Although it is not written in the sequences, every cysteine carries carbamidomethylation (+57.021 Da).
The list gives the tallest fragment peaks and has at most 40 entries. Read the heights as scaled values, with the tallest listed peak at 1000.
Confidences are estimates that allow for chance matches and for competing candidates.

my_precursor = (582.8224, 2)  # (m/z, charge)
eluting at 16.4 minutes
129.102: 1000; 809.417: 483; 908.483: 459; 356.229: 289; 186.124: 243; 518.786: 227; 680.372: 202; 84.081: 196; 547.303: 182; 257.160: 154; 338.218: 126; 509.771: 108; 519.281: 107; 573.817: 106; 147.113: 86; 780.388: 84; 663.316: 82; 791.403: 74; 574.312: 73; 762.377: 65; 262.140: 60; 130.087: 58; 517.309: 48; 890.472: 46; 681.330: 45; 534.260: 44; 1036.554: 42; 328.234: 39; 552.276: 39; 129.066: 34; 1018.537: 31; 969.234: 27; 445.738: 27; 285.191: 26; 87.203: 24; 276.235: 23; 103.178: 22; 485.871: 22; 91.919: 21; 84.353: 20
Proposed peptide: AGKVEYRVDK 0.99
Matched intensity: 82%
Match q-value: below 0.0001
Observed mass: 1163.630 Da
Identified fragments:
147.11,y1
262.14,y2
517.31,y4
680.37,y5
809.42,y6
908.48,y7
547.30,y9++
129.07,b2
257.16,b3
356.23,b4
1018.54,b9
509.77,b9++
129.10,y1-H2O
130.09,y1-NH3
791.40,y6-H2O
890.47,y7-H2O
445.74,y7-H2O++
338.22,b4-H2O
328.23,a4
573.82,p-H2O++
574.31,p-NH3++
186.12,int. GK
285.19,int. GKV
84.08,immonium K-NH3

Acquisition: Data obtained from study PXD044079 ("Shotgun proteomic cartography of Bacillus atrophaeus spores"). Sampled organism(s): Bacillus atrophaeus ATCC 9372. The sample: strain: ATCC 9372; material: spores; extract: SDS-PAGE single band, trypsin digest. Digestion: trypsin. Run on Q Exactive HF.